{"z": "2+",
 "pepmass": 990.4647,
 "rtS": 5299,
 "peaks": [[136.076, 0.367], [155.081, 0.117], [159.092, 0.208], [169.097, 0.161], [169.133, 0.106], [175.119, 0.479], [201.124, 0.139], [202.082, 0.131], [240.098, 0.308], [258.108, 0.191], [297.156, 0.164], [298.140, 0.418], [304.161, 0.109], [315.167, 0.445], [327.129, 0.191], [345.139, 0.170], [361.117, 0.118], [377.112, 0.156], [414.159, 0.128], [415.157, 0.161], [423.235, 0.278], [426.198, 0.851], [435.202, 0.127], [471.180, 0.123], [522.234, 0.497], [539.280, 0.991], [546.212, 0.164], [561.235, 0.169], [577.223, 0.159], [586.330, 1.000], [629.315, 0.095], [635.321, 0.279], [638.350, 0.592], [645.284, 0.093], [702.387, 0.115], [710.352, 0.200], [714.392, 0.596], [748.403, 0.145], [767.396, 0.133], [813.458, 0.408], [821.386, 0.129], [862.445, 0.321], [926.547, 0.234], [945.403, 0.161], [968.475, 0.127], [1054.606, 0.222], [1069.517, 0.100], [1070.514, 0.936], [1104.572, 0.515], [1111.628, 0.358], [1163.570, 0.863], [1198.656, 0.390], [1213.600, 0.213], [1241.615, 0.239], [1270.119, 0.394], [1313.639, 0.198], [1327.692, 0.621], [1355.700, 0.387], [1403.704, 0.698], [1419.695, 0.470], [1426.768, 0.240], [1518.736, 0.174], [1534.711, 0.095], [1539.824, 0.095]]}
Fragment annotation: 175.119 -> y1 +R | 304.161 -> y2 +E | 435.202 -> y3 +M | 522.234 -> y4 +S | 635.321 -> y5 +L | 748.403 -> y6 +L | 862.445 -> y7 +N | 1104.572 -> y9 +LE | 1419.695 -> y12 +PAM(ox) | 710.352 -> y12(2+) | 1534.711 -> y13 +D | 201.124 -> b2 +LS | 315.167 -> b3 +N | 561.235 -> b5 +MD | 1355.700 -> y12-64 | 297.156 -> b3-18 | 298.140 -> b3-17 | 361.117 -> internal NMD
Candidates:
1. LSNMDPAM(ox)LENLLSMER 98%
Theoretical neutral mass: 1978.9162 Da | Precursor error: -0.7 ppm | Bonds covered: 12 of 16 | Species: Mus musculus | Precursor neutral mass: 1978.915 Da | Order taken from the database: L1-S2, P6-M8, L9-E10

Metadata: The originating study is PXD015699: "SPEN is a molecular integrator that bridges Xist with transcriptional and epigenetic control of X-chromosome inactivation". The sample under study is from Mus musculus. Sample conditions: material: nuclear extract; extract: GFP-trap immunoprecipitate. Digestion was done with trypsin. The peptide ions were fragmented by HCD; the mass spectrometer was Q Exactive HF-X.